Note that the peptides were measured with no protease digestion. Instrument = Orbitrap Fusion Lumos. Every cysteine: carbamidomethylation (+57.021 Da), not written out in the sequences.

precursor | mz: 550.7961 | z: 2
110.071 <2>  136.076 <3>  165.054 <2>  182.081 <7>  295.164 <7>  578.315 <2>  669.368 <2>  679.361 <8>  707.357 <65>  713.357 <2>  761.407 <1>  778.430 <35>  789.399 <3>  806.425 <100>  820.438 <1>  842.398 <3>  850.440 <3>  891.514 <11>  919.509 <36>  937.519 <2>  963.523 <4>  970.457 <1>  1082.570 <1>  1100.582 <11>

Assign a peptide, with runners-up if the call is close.
HLRGNEVLY (confidence 0.99)

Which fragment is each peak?
182.081 (y1 +Y); 295.164 (y2 +L); 850.440 (y7); 963.523 (y8 +L); 578.315 (b5); 707.357 (b6 +E); 806.425 (b7 +V); 919.509 (b8 +L); 789.399 (b7-NH3); 679.361 (a6); 778.430 (a7); 891.514 (a8); 1100.582 (prec); 110.071 (imm H); 136.076 (imm Y)